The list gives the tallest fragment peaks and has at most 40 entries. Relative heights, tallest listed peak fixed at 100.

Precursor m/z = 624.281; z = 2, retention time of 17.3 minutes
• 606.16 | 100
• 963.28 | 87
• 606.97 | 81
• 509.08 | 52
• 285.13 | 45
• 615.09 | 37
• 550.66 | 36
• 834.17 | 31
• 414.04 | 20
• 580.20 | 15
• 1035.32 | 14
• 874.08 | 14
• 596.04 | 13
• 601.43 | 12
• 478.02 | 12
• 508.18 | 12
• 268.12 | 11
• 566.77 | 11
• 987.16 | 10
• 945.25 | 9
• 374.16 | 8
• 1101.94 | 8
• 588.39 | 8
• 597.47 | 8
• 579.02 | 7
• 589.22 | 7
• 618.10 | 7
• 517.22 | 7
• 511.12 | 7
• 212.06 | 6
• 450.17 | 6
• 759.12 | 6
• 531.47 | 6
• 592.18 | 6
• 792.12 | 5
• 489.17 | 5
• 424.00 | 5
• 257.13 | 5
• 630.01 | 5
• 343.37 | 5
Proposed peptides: {"FHETDEDINK": 0.99}
Mods: none | Chemical formula: C53H78N14O21 | Backbone bonds with an ion: 7 of 9 | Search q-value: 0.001 | Measured neutral mass: 1246.547 Da | Peptide ends: one end was not made by the enzyme | Residues the ladder does not order: T4-D5, N9-K10
Ion assignments:
963.28: y_8
285.13: b_2
615.09: precursor-H2O²⁺
550.66: y_9²⁺
834.17: y_7
414.04: b_3
874.08: b_7
987.16: b_8
945.25: y_8-H2O
374.16: y_3
618.10: y_5
759.12: b_6
489.17: y_4
257.13: a_2
630.01: b_5

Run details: The digestion used trypsin. The measurements used Orbitrap Fusion Lumos as the mass spectrometer and CID for fragmentation. Fragment tolerance: 0.5 m/z.